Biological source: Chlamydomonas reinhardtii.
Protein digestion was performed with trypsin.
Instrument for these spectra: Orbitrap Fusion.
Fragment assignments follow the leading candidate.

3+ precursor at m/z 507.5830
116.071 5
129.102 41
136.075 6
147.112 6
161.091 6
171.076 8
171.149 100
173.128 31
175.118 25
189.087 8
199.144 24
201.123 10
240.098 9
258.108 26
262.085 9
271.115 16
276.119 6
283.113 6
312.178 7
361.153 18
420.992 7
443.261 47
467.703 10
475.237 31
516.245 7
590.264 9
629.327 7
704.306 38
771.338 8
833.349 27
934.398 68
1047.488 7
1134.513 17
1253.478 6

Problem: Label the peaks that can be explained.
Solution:
175.118 y1 +R
312.178 y2 +H
475.237 y3 +Y
590.264 y4 +D
704.306 y5 +N
833.349 y6 +E
934.398 y7 +T
467.703 y7++
1047.488 y8 +L
1134.513 y9 +S
199.144 b2 +VV
171.149 a2
161.091 internal TS-CO
171.076 internal TS-H2O
173.128 internal VT-CO
189.087 internal TS
201.123 internal VT
258.108 internal TSS-H2O
276.119 internal TSS
136.075 imm. Y

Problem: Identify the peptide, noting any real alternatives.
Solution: VVTSSLTENDYHR [0.99]

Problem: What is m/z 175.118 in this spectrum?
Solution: m/z: 175.118 | Ion: y1 | Description: the last residue (R), charge 1+